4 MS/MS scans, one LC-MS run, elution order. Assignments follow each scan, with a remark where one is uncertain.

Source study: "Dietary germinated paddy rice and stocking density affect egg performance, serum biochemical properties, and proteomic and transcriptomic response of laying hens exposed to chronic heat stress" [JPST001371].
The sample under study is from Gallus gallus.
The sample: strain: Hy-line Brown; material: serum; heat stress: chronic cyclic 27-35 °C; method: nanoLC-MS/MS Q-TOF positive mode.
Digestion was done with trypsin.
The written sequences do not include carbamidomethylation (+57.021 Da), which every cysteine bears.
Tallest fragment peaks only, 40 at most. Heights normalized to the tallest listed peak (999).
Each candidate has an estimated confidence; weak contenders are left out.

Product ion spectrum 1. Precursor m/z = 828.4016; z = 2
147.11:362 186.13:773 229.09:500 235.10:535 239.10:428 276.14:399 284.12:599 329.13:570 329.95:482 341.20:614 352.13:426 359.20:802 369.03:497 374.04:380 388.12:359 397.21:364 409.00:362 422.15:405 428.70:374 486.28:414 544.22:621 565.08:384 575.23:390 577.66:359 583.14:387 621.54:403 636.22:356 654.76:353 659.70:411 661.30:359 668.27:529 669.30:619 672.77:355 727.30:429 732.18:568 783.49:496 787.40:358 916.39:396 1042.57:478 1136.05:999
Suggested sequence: M(ox)SFKPVYSDVPIEK
Probability correct: 60%
Other candidates: -
Annotated peaks: 486.28 [y4], 147.11 [y1], 787.40 [y7]

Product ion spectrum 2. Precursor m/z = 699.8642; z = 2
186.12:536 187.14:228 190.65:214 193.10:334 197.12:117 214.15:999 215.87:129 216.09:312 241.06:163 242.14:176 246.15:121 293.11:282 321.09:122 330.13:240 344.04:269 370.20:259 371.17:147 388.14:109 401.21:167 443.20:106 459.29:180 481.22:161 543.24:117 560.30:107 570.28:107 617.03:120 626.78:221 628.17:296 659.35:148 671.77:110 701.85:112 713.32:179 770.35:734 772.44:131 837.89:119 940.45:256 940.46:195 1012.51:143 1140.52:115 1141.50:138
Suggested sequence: QIQQELAELQAK
Probability correct: 90%
Other candidates: -
Annotated peaks: 214.15 [a2], 370.20 [b3], 940.46 [b8], 459.29 [y4], 242.14 [b2], 481.22 [b4-NH3], 659.35 [y6], 1012.51 [y9-NH3], 772.44 [y7], 570.28 [y10-H2O(2+)], 443.20 [ELAE internal]

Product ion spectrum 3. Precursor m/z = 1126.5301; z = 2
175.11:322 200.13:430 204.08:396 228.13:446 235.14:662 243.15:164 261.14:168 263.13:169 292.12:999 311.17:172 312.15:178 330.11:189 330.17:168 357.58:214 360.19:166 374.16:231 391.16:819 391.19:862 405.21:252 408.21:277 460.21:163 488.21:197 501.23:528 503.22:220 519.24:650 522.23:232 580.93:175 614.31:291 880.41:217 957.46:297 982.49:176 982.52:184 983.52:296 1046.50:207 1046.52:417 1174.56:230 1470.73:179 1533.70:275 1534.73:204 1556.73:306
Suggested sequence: QVYQISPFNEPTGVAVM(ox)EAR
Probability correct: 90%
Other candidates: -
Annotated peaks: 391.19 [b3], 519.24 [b4], 501.23 [b4-H2O], 228.13 [b2], 200.13 [a2], 1046.52 [y10], 175.11 [y1], 1556.73 [y15-CH4SO], 614.31 [b5-H2O], 1533.70 [y14], 405.21 [YQI internal], 522.23 [y4], 374.16 [b3-NH3], 488.21 [PFNE internal]

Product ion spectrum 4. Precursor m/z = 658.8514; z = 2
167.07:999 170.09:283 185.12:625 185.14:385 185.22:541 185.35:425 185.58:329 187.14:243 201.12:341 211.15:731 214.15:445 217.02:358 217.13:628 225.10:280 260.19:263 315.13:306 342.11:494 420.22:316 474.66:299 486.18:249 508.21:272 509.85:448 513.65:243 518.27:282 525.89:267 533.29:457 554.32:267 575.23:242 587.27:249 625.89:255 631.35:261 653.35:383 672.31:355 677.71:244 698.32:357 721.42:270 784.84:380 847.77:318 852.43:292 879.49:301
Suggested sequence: ETVQNLVLCLK
Probability correct: 75%
Other candidates: -
Annotated peaks: 533.29 [y4], 420.22 [y3], 879.49 [b8-H2O], 260.19 [y2]